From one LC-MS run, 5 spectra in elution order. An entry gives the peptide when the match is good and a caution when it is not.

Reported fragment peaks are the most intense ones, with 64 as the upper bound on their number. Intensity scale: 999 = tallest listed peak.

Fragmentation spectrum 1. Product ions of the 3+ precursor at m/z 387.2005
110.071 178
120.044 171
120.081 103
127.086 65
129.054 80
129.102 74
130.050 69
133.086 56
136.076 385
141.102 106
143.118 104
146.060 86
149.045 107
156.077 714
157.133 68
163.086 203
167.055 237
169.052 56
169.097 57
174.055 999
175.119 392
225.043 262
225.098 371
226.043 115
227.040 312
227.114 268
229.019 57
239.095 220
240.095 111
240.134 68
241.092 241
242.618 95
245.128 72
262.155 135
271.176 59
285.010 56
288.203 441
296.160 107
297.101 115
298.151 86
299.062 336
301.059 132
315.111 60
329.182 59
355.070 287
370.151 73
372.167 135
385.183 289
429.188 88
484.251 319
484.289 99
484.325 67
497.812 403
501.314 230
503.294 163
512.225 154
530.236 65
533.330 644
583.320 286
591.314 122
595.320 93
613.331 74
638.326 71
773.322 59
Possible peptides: {"SHFGTENVLR": "high, 99%"}
Mass error: +1.3 ppm
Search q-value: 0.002
Matched peaks: 175.119 [y_1] | 288.203 [y_2] | 501.314 [y_4] | 225.098 [b_2] | 372.167 [b_3] | 429.188 [b_4] | 530.236 [b_5] | 773.322 [b_7] | 271.176 [y_2-NH3] | 484.289 [y_4-NH3] | 613.331 [y_5-NH3] | 512.225 [b_5-H2O] | 110.071 [immonium H] | 120.081 [immonium F]

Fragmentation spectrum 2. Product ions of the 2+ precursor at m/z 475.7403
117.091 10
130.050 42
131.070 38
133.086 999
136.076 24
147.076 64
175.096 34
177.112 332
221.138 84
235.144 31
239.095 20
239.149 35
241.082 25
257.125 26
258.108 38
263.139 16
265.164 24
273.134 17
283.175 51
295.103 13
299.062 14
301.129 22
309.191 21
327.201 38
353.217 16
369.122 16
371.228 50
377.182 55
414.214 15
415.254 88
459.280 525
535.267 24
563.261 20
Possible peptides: {"YVNWIQQ": "low, 50%"}
Matched peaks: 147.076 [y_1] | 263.139 [b_2] | 377.182 [b_3] | 563.261 [b_4] | 130.050 [y_1-NH3] | 257.125 [y_2-H2O] | 258.108 [y_2-NH3] | 235.144 [a_2] | 535.267 [a_4] | 136.076 [immonium Y]

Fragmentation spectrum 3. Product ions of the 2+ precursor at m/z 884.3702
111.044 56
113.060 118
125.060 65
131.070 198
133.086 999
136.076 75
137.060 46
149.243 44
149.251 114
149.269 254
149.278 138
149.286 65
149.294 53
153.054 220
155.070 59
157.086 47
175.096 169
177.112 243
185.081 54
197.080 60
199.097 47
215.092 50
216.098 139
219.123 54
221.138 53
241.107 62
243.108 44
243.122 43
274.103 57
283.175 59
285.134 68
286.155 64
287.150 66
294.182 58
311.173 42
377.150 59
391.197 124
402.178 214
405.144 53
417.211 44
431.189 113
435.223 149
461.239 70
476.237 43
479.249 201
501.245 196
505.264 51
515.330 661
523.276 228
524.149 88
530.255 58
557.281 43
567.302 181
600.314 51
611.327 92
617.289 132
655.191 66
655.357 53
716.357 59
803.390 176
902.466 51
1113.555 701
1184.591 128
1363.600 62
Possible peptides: {"MSGEC[+45.9877]TPNVSVSVSTSH": "fairly high, 90%"}
Matched peaks: 243.108 [y_2] | 431.189 [y_4] | 530.255 [y_5] | 617.289 [y_6] | 716.357 [y_7] | 803.390 [y_8] | 902.466 [y_9] | 1113.555 [y_11] | 557.281 [y_11++] | 1363.600 [y_13] | 405.144 [b_4] | 655.191 [b_6] | 377.150 [a_4]

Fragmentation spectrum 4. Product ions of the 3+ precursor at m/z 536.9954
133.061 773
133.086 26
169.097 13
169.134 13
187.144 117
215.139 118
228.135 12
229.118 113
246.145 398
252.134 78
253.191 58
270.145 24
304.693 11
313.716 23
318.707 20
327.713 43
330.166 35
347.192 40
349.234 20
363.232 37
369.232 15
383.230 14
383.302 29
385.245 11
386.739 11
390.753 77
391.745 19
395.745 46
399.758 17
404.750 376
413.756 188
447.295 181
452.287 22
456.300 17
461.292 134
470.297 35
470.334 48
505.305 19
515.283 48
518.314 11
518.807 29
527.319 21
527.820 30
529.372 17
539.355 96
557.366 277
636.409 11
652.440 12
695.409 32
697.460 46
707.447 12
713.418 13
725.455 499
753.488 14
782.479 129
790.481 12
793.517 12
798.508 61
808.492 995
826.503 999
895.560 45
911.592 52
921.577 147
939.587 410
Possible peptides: not identified

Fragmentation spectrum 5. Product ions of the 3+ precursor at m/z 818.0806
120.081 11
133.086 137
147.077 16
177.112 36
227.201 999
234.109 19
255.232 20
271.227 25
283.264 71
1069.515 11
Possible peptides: {"LDNLQQEIDFLTALYQAELSQ": "low, 60%"}
Matched peaks: 147.077 [y_1] | 234.109 [y_2] | 1069.515 [b_9] | 120.081 [immonium F]

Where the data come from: The sample under study is from Mus musculus. Experimental condition: strain: CM+ leukemia cells (Cbfb+/56M, Mx1-Cre+), mixed C57BL/6;129S background; material: leukemia cells, nuclear lysate; health: acute myeloid leukemia; treatment: entinostat; time: 24 h; extract: anti-RUNX1 immunoprecipitation. Digestion of the proteins employed trypsin. MS2 spectra: HCD, acquired on Orbitrap Fusion Lumos.